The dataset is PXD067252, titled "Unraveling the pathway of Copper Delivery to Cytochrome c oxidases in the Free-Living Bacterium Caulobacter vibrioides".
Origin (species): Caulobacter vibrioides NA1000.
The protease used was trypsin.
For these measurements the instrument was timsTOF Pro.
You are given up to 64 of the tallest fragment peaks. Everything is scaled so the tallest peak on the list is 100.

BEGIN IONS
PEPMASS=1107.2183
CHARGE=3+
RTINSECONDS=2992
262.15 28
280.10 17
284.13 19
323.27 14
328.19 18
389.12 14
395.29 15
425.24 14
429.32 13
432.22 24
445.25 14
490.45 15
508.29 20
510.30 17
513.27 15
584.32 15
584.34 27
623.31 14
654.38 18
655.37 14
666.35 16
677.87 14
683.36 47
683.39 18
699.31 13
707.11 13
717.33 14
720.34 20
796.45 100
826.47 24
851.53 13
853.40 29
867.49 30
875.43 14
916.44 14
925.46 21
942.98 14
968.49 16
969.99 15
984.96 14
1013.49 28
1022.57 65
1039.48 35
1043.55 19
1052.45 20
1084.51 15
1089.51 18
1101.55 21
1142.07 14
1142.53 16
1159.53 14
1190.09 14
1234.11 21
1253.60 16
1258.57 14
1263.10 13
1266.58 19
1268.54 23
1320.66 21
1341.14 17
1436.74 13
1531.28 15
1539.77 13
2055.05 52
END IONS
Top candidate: AAAEGLVAIATAEQGAGETATAVEVNAETDFVSR
Match confidence: probable, 90%
Modified residues: none
Formula: C140H227N39O54
Calculated mass: 3318.6216 Da
Bonds covered: 9 of 33
Protein: Elongation factor Ts (tsf, B8GWS2)
Residues whose order the peaks leave open: A1-L6, V7-A8, T11-V23, E24-A27, E28-T29, F31-V32, S33-R34
Interpreted peaks: 262.15 y2; 508.29 y4; 623.31 y5; 853.40 y7; 1266.58 y11; 513.27 b6; 683.36 b8; 796.45 b9; 867.49 b10; 1253.60 y25-H2O++; 655.37 a8; 1101.55 p-NH3+++; 328.19 internal VEV